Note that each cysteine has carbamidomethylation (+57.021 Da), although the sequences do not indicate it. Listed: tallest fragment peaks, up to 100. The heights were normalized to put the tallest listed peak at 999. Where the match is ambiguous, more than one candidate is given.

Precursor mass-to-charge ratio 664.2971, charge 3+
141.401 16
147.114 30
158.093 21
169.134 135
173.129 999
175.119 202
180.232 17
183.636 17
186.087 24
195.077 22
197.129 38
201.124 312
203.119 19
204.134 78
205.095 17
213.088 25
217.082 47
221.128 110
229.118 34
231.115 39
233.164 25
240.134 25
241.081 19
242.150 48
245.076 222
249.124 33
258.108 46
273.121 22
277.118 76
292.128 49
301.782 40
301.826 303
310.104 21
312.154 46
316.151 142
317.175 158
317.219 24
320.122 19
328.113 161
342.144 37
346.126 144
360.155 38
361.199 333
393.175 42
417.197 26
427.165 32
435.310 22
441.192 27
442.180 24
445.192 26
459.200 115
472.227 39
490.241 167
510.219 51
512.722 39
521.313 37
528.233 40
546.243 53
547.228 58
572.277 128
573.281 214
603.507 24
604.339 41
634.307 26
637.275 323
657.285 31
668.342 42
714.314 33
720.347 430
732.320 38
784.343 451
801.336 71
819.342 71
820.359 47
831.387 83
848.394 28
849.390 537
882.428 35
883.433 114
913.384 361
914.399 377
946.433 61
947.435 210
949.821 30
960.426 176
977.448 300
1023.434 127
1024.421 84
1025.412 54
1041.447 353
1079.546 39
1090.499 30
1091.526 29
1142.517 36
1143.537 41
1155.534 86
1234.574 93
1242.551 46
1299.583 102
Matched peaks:
175.119: y1
361.199: y2
490.241: y3
637.275: y4
784.343: y5
913.384: y6
1041.447: y7
201.124: b2
316.151: b3
445.192: b4
546.243: b5
158.093: y1-NH3
472.227: y3-H2O
573.281: y4-CH4SO
720.347: y5-CH4SO
849.390: y6-CH4SO
977.448: y7-CH4SO
1023.434: y7-H2O
1024.421: y7-NH3
528.233: b5-H2O
732.320: b7-H2O
173.129: a2
417.197: a4
205.095: int FG
217.082: int DE-CO
221.128: int TF-CO
229.118: int LD
231.115: int TF-H2O
242.150: int LQ
245.076: int DE
249.124: int TF
258.108: int QE
277.118: int EF
292.128: int FGS
328.113: int DET-H2O
346.126: int DET
393.175: int TFGS
Peptide: SLDETFGSLQEFM[Oxidation]EWR (confidence 0.99)
Formula: C88H127N21O30S | Mass error: -4.2 ppm | Matched intensity: 64% | Bond coverage: 11 of 15 | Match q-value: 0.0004 | From protein: Phosphatidylinositol transfer protein SFH5 (SMACR_03640, A0A8S8ZAY3) | Location: 203-218 | Protein's organism: Sordaria macrospora | Neutral mass: 1989.869 Da
Likely interfering peptide: WSGQIFEPVDYM[Oxidation]GFIGK (3+), giving y1 147.114, y2 204.134, y3 317.219, b4 459.200, y6 668.342, b7 848.394, y8 946.433

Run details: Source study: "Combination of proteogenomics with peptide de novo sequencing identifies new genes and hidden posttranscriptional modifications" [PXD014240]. Source organism: Sordaria macrospora. Digested with trypsin.